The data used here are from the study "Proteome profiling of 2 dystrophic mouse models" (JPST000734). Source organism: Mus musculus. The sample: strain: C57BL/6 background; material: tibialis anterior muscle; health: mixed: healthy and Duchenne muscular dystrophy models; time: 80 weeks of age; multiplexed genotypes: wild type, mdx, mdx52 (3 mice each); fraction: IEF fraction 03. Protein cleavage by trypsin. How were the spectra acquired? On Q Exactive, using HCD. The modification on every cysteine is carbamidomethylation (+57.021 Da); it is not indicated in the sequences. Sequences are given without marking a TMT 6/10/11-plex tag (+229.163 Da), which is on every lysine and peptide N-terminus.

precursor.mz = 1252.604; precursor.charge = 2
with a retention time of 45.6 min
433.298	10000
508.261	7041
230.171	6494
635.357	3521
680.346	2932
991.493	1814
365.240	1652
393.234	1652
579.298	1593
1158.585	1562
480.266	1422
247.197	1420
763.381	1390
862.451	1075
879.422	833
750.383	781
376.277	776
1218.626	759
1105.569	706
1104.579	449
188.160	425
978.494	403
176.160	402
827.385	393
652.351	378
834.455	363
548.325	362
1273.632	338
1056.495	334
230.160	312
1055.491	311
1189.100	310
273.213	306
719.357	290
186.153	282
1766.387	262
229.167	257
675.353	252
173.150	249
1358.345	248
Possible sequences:
#1 YDATM(+15.99)VEINPM(+15.99)VEDSDGK (confidence 0.99)
Mods: oxidation on M5 and oxidation on M11
Calculated monoisotopic mass: 2503.1864 Da
Protein match: Succinate--CoA ligase [ADP-forming] subunit beta, mitochondrial (Sucla2, Q9Z2I9)
Residues: 250-267
Organism: Mus musculus
Stretches of unproven order: V6-E7, I8-M11
Interpreted peaks: 376.277 y1 | 433.298 y2 | 548.325 y3 | 635.357 y4 | 750.383 y5 | 879.422 y6 | 978.494 y7 | 1056.495 y17++ | 393.234 b1 | 508.261 b2 | 579.298 b3 | 680.346 b4 | 827.385 b5 | 1055.491 b7 | 1158.585 y9-CH4SO | 763.381 b5-CH4SO | 862.451 b6-CH4SO | 991.493 b7-CH4SO | 1104.579 b8-CH4SO | 1218.626 b9-CH4SO | 365.240 a1 | 480.266 a2 | 652.351 a4 | 230.171 cleaved tag